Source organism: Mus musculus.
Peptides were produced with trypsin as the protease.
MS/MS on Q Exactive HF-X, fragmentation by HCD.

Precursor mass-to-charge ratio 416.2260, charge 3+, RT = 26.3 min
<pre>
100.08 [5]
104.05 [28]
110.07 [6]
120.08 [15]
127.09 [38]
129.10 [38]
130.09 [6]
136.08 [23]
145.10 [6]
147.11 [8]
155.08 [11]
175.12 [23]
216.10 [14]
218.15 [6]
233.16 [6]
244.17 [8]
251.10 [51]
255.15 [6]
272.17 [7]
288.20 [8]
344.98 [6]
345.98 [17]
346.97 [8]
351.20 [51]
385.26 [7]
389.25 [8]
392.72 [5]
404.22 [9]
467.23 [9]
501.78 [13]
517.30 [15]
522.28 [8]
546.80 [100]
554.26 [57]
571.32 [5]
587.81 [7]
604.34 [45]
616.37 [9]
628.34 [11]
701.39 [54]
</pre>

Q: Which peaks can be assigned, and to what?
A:
* 175.12 = y1 +R
* 272.17 = y2 +P
* 385.26 = y3 +L
* 571.32 = y5 +GE
* 628.34 = y6 +G
* 546.80 = y11^2+
* 155.08 = b2 +GP
* 522.28 = b6
* 255.15 = y2-NH3
* 127.09 = a2

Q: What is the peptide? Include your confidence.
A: GPPRGGPGGELPR
Probability: 99%
Also possible: none

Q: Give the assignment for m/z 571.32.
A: m/z 571.32 corresponds to y5, i.e. the last 5 residues (GELPR), charge 1+.